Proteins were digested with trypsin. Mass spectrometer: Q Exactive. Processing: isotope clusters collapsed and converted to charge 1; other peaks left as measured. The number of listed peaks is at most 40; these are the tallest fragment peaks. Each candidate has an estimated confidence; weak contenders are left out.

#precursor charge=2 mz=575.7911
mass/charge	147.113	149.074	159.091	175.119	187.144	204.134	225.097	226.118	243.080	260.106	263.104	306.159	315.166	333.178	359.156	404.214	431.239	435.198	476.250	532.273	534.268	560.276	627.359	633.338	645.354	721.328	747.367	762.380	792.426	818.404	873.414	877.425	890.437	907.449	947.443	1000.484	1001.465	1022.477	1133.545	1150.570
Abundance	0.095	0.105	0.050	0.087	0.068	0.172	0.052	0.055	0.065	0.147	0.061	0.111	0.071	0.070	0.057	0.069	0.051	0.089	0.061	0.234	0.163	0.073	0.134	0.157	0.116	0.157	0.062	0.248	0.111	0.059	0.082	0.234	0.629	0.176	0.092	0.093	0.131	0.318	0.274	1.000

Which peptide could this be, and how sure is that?
KDDFLGAAEGK
Match probability: 0.99

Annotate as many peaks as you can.
y_1	147.11
y_2	204.13
y_3	333.18
y_4	404.21
y_6	532.27
y_7	645.35
y_8	792.43
y_9	907.45
y_10	1022.48
b_3	359.16
b_7	747.37
b_8	818.40
b_9	947.44
y_3-H2O	315.17
b_2-H2O	226.12
precursor	1150.57

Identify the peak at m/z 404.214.
Identity of m/z 404.214: y_4 - the last 4 residues (AEGK), charge 1+.